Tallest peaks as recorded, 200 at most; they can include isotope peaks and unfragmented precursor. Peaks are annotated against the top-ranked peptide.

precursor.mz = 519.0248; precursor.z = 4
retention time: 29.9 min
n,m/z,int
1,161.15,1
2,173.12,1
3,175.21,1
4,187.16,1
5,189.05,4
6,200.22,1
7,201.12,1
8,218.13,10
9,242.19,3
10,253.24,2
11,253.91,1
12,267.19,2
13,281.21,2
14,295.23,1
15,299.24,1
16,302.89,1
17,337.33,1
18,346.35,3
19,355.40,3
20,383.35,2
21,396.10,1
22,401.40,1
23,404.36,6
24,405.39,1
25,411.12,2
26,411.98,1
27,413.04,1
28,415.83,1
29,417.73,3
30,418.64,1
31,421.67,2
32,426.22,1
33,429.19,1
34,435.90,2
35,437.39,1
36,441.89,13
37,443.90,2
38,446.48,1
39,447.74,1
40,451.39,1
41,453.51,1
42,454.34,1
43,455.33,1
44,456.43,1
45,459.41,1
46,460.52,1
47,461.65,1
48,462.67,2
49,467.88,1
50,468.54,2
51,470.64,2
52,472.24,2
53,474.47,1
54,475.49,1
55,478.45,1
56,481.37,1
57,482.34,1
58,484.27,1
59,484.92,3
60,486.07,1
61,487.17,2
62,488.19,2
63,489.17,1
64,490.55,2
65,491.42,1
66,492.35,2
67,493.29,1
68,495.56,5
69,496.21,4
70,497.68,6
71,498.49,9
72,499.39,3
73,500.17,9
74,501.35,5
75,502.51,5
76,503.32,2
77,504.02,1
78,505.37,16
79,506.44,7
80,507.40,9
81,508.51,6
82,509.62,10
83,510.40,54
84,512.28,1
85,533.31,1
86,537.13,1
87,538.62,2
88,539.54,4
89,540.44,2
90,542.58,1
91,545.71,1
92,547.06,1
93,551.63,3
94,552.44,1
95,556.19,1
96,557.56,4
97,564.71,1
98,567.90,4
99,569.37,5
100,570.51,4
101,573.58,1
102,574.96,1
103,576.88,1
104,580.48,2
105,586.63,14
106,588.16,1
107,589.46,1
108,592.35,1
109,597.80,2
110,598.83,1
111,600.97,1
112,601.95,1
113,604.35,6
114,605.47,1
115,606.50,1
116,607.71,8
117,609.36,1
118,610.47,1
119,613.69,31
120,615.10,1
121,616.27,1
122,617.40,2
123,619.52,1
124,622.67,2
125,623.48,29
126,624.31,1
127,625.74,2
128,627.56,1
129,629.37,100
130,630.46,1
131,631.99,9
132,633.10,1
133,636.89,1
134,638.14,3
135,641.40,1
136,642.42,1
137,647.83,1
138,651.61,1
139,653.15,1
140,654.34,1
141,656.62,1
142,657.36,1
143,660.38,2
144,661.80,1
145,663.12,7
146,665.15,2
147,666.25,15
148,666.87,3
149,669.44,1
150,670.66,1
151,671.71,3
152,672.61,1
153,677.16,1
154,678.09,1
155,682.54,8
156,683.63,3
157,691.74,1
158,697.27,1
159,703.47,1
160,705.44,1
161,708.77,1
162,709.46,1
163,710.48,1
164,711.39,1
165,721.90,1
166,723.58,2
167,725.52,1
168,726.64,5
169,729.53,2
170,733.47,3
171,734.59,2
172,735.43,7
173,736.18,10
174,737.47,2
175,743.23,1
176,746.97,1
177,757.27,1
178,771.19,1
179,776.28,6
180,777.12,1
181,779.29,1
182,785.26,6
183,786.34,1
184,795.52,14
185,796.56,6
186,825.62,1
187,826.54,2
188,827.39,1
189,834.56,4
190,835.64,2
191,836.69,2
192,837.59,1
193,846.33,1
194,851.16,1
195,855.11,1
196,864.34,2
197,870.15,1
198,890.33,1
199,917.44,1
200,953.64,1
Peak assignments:
y(2)+ +AK: 218.13
y(4)+ +GE: 404.36
y(5)+ +T: 505.37
y(6)+ +V: 604.35
y(7)+ +E: 733.47
y(12)++: 665.15
y(16)+++: 586.63
y(17)+++ +Q: 629.37
b(2)+ +ST: 189.05
b(11)++: 613.69
b(5)-NH3+: 500.17
y(4)+ 13C: 405.39
y(5)+ 13C: 506.44
y(6)+ 13C: 605.47
y(7)+ 13C: 734.59
Interpretation: STQTVVEKRPVDEVTGEAK
Est. probability: 99%
Modified residues: none
Matched intensity: 31%
Cleavages seen: 9 of 18
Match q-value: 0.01
Neutral mass: 2072.070 Da
Residues the ladder does not order: S1-T2, T4-E7, K8-V11, G16-E17, A18-K19

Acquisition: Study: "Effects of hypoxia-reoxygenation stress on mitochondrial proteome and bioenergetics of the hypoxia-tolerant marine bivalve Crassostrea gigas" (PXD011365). Taxonomy: Magallana gigas. Digest: trypsin. Fragmented by CID. Fragment tolerance: 0.5 m/z.